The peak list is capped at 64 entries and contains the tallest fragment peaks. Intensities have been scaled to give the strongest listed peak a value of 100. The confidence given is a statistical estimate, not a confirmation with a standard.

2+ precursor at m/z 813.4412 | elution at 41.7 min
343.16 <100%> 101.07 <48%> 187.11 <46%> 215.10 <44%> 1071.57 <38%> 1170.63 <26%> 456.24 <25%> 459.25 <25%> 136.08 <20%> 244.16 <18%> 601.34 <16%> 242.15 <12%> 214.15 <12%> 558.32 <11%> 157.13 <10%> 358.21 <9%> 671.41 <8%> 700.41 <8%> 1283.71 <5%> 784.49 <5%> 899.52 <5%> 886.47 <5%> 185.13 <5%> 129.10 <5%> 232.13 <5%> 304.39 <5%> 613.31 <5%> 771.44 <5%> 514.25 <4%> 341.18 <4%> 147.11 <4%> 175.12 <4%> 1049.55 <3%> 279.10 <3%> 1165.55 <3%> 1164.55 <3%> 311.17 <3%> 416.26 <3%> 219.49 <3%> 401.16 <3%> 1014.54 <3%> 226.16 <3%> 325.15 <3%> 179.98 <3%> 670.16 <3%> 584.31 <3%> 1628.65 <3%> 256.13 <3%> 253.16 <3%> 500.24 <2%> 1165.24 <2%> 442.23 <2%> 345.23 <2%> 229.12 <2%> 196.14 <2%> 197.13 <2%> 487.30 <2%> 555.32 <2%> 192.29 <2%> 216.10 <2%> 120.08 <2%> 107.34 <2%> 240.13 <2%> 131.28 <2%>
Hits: no reliable match
Measured neutral mass: 1624.868 Da

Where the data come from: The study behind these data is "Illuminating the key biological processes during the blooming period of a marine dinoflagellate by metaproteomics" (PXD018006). Sample: Prorocentrum donghaiense. Experimental condition: material: cells (field phytoplankton); setting: coastal sea, dinoflagellate bloom area; extract: tryptic peptides, high-pH reversed-phase fraction. The digestion used trypsin. Data were collected with HCD fragmentation on Q Exactive HF.